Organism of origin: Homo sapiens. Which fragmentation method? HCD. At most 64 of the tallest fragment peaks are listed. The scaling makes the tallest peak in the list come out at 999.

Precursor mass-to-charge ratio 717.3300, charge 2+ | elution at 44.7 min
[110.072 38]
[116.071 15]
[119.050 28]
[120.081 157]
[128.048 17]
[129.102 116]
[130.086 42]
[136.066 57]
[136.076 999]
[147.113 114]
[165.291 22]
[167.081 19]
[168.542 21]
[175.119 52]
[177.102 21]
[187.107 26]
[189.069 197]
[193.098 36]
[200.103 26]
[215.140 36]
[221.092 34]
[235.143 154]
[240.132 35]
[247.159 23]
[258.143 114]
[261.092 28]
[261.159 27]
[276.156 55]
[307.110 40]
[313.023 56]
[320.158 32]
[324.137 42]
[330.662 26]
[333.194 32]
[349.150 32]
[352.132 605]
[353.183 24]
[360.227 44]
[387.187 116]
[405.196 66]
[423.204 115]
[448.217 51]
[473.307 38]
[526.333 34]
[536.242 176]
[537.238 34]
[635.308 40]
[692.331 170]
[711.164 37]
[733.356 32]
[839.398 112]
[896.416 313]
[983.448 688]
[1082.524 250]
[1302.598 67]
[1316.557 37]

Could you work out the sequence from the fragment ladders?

At charge 2+, a precursor m/z of 717.3300 gives a neutral mass of 1432.645 Da.

y ions read from the C-terminal end; the starting point is water plus a proton (19.018):
y1 147.113: +128.095 = K
y2 276.156: +129.043 = E
y3 405.196: +129.040 = E
y4 536.242: +131.046 = M
y5 635.308: +99.066 = V
y6 692.331: +57.023 = G
y7 839.398: +147.067 = F
y8 896.416: +57.018 = G
y9 983.448: +87.032 = S
y10 1082.524: +99.076 = V
y12 1302.598: +220.074 = a gap that fits G + Y (order open)
The gap from the last y ion to the whole peptide (MH+) is 131.05, which corresponds to M

b series read N-terminus first; origin at a proton (1.007):
b2 189.069: +188.062 = a gap that fits G + M, or S + T (order open)
b3 352.132: +163.063 = Y

From b 189.069, y 1302.598 and the neutral mass: 57.01 = G

The matched peptide is MGYVSGFGVMEEK, calculated mass 1432.637 Da.

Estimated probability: 0.99
Fragment ions: 147.11 [y1], 276.16 [y2], 405.20 [y3], 536.24 [y4], 635.31 [y5], 692.33 [y6], 839.40 [y7], 896.42 [y8], 983.45 [y9], 1082.52 [y10], 1302.60 [y12], 189.07 [b2], 352.13 [b3], 129.10 [y1-H2O], 130.09 [y1-NH3], 258.14 [y2-H2O], 387.19 [y3-H2O], 324.14 [a3], 187.11 [internal-VS], 193.10 [internal-GY-CO], 221.09 [internal-GY], 261.09 [internal-ME], 320.16 [internal-GYV], 349.15 [internal-SGFG], 120.08 [immonium F], 136.08 [immonium Y]